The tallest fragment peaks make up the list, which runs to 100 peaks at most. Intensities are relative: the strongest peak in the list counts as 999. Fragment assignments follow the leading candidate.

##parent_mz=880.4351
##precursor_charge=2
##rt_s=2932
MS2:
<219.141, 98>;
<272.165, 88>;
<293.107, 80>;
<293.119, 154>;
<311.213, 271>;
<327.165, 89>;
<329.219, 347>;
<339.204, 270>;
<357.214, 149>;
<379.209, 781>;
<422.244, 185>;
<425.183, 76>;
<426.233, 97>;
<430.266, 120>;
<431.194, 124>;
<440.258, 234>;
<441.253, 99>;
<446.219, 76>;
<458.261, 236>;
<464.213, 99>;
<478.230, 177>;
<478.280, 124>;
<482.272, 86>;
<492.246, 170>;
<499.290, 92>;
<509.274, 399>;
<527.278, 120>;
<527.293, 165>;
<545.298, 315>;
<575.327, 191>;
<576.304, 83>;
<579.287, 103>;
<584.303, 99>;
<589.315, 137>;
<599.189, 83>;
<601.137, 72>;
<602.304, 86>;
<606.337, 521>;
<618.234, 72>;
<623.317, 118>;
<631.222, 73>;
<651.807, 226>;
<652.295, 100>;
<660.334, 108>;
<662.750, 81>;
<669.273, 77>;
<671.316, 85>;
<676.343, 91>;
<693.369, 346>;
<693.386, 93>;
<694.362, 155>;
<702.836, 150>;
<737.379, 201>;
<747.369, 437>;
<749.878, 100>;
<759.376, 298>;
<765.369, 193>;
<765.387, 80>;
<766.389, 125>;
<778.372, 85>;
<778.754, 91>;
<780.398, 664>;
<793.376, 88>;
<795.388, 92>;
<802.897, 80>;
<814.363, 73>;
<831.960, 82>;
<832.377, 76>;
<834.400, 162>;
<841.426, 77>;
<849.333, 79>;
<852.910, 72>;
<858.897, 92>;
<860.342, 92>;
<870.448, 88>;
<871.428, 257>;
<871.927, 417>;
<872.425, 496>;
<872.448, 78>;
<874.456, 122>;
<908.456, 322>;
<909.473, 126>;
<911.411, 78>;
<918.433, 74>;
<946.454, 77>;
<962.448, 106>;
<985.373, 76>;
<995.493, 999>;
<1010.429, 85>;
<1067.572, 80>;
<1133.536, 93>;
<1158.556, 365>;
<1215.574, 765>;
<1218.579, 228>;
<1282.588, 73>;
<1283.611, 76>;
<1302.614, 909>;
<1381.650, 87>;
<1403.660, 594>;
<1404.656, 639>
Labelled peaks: 379.209 is y3, 478.280 is y4, 606.337 is y5, 693.369 is y6, 780.398 is y7, 908.456 is y8, 995.493 is y9, 1158.556 is y10, 1215.574 is y11, 1302.614 is y12, 651.807 is y12(2+), 1403.660 is y13, 357.214 is b4, 458.261 is b5, 545.298 is b6, 765.369 is b8, 1282.588 is b13, 1381.650 is b14, 589.315 is y5-17, 676.343 is y6-17, 446.219 is y8-17(2+), 749.878 is y14-18(2+), 793.376 is y15-18(2+), 339.204 is b4-18, 440.258 is b5-18, 527.278 is b6-18, 584.303 is b7-18, 747.369 is b8-18, 834.400 is b9-18, 962.448 is b10-18, 329.219 is a4, 430.266 is a5, 737.379 is a8, 871.428 is precursor-18(2+), 871.927 is precursor-17(2+), 872.425 is precursor-17(2+) iso1, 1404.656 is y13 iso1
Sequences that fit: {"VGSITSGYSQSSQVFGR": "firm, 99%"}
Modified residues: none
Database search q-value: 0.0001
Protein: Neurofilament light polypeptide (NEFL, P07196)
Location: 405-421
Observed mass: 1758.856 Da
Peptide ends: one end was not made by the enzyme
Order not shown by the fragments: V1-I4, F15-R17

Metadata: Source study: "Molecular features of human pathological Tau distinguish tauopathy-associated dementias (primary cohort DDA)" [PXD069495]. The sample under study is from Homo sapiens. The peptides result from digestion with trypsin. The spectra were recorded on timsTOF Pro.